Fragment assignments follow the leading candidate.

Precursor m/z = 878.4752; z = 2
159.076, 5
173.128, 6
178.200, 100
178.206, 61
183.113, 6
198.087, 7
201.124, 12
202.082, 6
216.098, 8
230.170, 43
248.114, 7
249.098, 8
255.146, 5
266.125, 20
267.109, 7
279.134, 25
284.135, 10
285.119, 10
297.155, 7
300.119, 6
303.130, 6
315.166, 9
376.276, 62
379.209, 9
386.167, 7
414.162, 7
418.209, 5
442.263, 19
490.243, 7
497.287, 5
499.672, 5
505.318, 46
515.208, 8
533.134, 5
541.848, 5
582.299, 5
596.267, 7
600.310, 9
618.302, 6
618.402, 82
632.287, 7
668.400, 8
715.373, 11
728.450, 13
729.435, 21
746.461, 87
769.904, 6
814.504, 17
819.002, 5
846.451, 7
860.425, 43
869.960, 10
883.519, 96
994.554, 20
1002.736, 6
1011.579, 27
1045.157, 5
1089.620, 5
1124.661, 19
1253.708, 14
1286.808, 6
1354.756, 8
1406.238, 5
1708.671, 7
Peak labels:
a2: 173.128
b2-H2O: 183.113
int. TN-H2O: 198.087
b2: 201.124
int. NS: 202.082
int. TN: 216.098
whole tag: 230.170
int. QH: 266.125
int. TNS-H2O: 285.119
b3-H2O: 297.155
int. TNS: 303.130
b3: 315.166
y1: 376.276
int. LQH: 379.209
y6-H2O²⁺: 497.287
y2: 505.318
y3: 618.402
b6: 632.287
y4-H2O: 728.450
y4-NH3: 729.435
y4: 746.461
y11-NH3²⁺: 769.904
prec-NH3²⁺: 869.960
y5: 883.519
y6-NH3: 994.554
y6: 1011.579
y7: 1124.661
y8: 1253.708
y9: 1354.756
Best match: VTNSTELQHQLEK(+229.16)
Confidence: almost certain
Chemical formula: C72[13C]4H127N20[15N]O26 | Monoisotopic mass: 1754.9366 Da | Error: -0.4 ppm | Matched intensity: 60% | Bonds covered: 11 of 12 | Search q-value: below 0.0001 | Observed mass: 1754.936 Da | Residues whose order the peaks leave open: V1-T2

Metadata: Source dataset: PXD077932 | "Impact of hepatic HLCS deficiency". The biological source of the sample is Mus musculus. Sample conditions: run type: fraction series; material: liver; genotype: Hlcs floxed; time: 24 h fasted; tmt mix: eGFP-injected control and iCre-injected Hlcs liver knockout; fraction: 24. Peptides were produced with trypsin as the protease. Fragmentation was carried out by HCD, with Orbitrap Fusion Lumos as the instrument.